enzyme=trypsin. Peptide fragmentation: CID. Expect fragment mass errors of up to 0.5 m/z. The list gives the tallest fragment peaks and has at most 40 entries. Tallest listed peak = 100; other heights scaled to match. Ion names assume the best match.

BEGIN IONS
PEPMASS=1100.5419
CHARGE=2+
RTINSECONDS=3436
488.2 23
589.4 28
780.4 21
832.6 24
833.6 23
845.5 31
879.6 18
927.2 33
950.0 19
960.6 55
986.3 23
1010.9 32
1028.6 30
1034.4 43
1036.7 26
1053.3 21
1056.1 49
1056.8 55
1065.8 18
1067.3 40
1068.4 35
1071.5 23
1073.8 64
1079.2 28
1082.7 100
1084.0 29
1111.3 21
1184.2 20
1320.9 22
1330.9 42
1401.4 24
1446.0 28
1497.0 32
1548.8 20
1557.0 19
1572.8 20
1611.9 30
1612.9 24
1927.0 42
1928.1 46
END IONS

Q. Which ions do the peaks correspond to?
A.
488.2 → y4
589.4 → y5
832.6 → y7
960.6 → y8
1073.8 → y9
1330.9 → y12
1446.0 → y13
845.5 → y15^2+
927.2 → y16^2+
1028.6 → b9
1497.0 → b13
1611.9 → b14
1927.0 → b17
1557.0 → y14-H2O
1612.9 → b14 isotope
1928.1 → b17 isotope

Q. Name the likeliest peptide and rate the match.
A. VTFYDEDSAVLKQDTVDVR
Match confidence: 99%